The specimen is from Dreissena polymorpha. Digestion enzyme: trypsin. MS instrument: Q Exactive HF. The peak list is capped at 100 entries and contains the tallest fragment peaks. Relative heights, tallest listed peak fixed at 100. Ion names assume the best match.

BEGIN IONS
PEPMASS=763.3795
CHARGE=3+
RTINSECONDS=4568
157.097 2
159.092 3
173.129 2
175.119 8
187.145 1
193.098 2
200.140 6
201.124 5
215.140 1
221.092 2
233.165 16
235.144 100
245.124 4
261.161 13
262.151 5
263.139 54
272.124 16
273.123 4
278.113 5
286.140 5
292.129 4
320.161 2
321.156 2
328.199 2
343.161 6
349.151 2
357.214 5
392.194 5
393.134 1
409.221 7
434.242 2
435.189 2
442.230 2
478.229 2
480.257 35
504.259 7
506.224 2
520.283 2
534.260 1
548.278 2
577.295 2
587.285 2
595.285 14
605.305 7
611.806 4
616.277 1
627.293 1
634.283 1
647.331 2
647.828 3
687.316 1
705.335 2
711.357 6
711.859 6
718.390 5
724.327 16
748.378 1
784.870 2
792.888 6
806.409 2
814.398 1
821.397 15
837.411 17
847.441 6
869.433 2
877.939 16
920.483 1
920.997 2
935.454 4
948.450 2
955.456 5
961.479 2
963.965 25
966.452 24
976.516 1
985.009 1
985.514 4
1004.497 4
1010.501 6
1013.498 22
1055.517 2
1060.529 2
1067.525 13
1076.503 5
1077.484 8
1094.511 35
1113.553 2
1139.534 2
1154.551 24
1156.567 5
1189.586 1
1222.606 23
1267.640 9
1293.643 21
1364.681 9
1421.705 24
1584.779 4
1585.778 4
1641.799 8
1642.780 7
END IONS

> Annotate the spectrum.
internal-VG at 157.097 | y1 at 175.119 | internal-GY-CO at 193.098 | internal-AK at 200.140 | internal-GY at 221.092 | a2 at 235.144 | y2 at 262.151 | b2 at 263.139 | internal-VGD at 272.124 | internal-GYG at 278.113 | internal-GDL at 286.140 | internal-YGA at 292.129 | internal-YVG at 320.161 | internal-AKQ at 328.199 | internal-GDLG at 343.161 | internal-GYGA at 349.151 | y3-NH3 at 392.194 | y3 at 409.221 | internal-YVGD at 435.189 | y4 at 480.257 | b5 at 534.260 | y5 at 595.285 | y10++ at 611.806 | y13++ at 711.357 | y13++ isotope at 711.859 | y6 at 724.327 | y14++ at 792.888 | y15++ at 821.397 | y7 at 837.411 | y16-NH3++ at 869.433 | y16++ at 877.939 | y17++ at 935.454 | y8-H2O at 948.450 | y18-NH3++ at 955.456 | y18++ at 963.965 | y8 at 966.452 | y19-H2O++ at 1004.497 | y19++ at 1013.498 | y9-H2O at 1076.503 | y9-NH3 at 1077.484 | y9 at 1094.511 | y10 at 1222.606 | y11 at 1293.643 | y12 at 1364.681 | y13 at 1421.705 | y14 at 1584.779 | y14 isotope at 1585.778 | y15 at 1641.799

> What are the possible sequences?
VYVGDLGYGAAKQELEDAFSR (0.99)

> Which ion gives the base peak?
That's a2 at m/z 235.144, in other words the first 2 residues (VY), charge 1+, minus CO.

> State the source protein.
RRM domain-containing protein (DPMN_015125, A0A9D4NC80), residues 10 to 30.

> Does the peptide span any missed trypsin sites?
After K12; 1 in total.

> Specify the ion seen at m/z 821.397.
The identity of the m/z 821.397 peak is y15++: the last 15 residues (GYGAAKQELEDAFSR), charge 2+.